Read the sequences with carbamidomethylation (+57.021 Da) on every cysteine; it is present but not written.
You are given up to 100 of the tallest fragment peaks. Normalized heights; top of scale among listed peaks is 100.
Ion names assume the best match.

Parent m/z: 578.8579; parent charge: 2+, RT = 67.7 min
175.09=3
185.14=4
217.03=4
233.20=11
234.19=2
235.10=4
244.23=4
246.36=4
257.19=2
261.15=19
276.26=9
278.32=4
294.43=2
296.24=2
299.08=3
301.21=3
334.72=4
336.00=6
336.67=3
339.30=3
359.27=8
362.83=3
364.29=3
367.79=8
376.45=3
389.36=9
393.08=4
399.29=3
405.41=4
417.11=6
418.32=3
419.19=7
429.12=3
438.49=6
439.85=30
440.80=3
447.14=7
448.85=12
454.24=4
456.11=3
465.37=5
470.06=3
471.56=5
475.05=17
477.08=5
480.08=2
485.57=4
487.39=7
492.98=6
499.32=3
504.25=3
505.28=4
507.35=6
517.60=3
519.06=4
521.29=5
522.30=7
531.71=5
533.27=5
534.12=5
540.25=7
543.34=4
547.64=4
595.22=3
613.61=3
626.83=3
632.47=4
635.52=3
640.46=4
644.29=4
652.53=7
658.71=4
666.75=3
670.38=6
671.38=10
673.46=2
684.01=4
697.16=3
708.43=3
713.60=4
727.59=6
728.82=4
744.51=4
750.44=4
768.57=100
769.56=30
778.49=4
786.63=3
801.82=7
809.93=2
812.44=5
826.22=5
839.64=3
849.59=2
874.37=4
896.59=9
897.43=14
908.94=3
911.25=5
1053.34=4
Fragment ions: y3 359.27, y4 487.39, y6 671.38, y7 768.57, y8 896.59, y8^2 448.85, b2 261.15, b3 389.36, b6 670.38, a2 233.20, y7 iso1 769.56
Top hit: LFQPLAQLVK 0.99
Modifications: none
Formula: C56H93N13O13
Theoretical neutral mass: 1155.7016 Da
Precursor mass error: -0.3 ppm
Bond coverage: 5 of 9
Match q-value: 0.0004
Measured neutral mass: 1155.701 Da
Residues whose order the peaks leave open: L1-F2, L5-A6, L8-K10

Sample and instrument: The sample was obtained from Sus scrofa domesticus. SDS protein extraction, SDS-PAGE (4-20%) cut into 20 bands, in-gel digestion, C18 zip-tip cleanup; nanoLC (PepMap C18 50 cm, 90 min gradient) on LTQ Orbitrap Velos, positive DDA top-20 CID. Enzymatic digestion was performed using trypsin. These are CID spectra acquired on LTQ Orbitrap Velos. The fragment scans are low resolution (about ±0.5 m/z).